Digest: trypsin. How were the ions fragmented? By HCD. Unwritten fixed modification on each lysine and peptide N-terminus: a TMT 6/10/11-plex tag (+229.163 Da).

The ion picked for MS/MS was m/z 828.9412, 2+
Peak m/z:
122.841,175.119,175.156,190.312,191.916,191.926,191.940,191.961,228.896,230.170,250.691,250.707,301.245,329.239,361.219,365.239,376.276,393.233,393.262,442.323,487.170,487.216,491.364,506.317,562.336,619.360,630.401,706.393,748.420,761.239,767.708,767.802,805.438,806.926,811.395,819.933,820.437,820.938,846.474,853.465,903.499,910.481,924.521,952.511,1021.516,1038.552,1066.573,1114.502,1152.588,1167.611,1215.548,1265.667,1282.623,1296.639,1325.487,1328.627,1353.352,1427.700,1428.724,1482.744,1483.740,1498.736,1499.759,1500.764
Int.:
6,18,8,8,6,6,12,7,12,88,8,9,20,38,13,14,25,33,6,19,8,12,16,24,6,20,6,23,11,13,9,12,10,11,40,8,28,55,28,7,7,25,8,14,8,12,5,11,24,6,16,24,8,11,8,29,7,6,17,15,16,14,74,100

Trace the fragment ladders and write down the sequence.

The precursor appears at m/z 828.9412 with charge 2+; its neutral mass is 1655.868 Da.

Starting from water plus a proton (19.018), the y series reads from the C-terminus:
y1 175.119: +156.101 = R
y3 361.219: +186.100 = maybe S + V; order not shown
y(n) 811.395: +450.176 = a gap of unknown composition
y(n) 1114.502: +303.107 = a gap of unknown composition
y(n) 1215.548: +101.046 = T
y(n) 1328.627: +113.079 = L/I
The gap from the last y ion to the whole peptide (MH+) is 328.25, which corresponds to V with the terminal +229.16

b ladder, read from the N-terminal end, beginning with a proton (1.007):
b1 329.239: +328.232 = V with the terminal +229.16
b2 442.323: +113.084 = L/I
b4 630.401: +188.078 = maybe G + M, or S + T; order not shown
b6 846.474: +216.073 = maybe D + T, or E + S; order not shown
b7 903.499: +57.025 = G
b8 1066.573: +163.074 = Y
b9 1167.611: +101.038 = T
b10 1296.639: +129.028 = E
b12 1482.744: +186.105 = maybe S + V; order not shown
Subtract the last b ion from the whole peptide (MH+, less water): 156.12 = R

Across the two ladders, b 630.401 to the complement of y 1114.502: 87.02 = S

Result: VLTS(216.073 Da)GYTE(186.105 Da)R, incomplete where a mass is shown. Any L could be I.

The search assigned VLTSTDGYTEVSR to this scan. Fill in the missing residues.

- TD: calculated 216.075, observed 216.073
- VS: calculated 186.100, observed 186.105
The peptide's calculated mass is 1655.857 Da.

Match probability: 99%
Peak annotations: 175.12 = y1; 361.22 = y3; 811.40 = y7; 1114.50 = y10; 1215.55 = y11; 1328.63 = y12; 329.24 = b1; 442.32 = b2; 630.40 = b4; 846.47 = b6; 903.50 = b7; 1066.57 = b8; 1167.61 = b9; 1296.64 = b10; 1482.74 = b12; 301.25 = a1; 819.93 = precursor-H2O^2; 230.17 = cleaved tag; 1483.74 = b12+i
Probably mixed in: YLNQGFSGGEK (2+, m/z 829.45): 376.28 = y1; 506.32 = b2; 562.34 = y3; 619.36 = y4; 706.39 = y5; 748.42 = b4; 805.44 = b5; 853.47 = y6; 910.48 = y7; 952.51 = b6; 1152.59 = y9; 1265.67 = y10; 1282.62 = b10